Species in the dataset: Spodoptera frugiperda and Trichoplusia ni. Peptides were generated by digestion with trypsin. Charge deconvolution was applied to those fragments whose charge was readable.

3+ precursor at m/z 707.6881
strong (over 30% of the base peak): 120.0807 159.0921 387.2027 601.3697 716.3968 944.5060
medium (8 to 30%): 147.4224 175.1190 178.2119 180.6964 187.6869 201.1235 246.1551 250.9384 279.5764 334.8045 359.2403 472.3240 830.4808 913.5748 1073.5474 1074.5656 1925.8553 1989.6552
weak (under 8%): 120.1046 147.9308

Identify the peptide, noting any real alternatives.
1) SLWIQGSEFEDLDEIIAR: 99%

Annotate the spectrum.
175.1190 (y1) | 246.1551 (y2) | 359.2403 (y3) | 472.3240 (y4) | 601.3697 (y5) | 716.3968 (y6) | 944.5060 (y8) | 1073.5474 (y9) | 201.1235 (b2) | 387.2027 (b3) | 120.0807 (immonium F) | 159.0921 (immonium W)

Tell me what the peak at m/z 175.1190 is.
The identity of the m/z 175.1190 peak is y1: the last residue (R), charge 1+.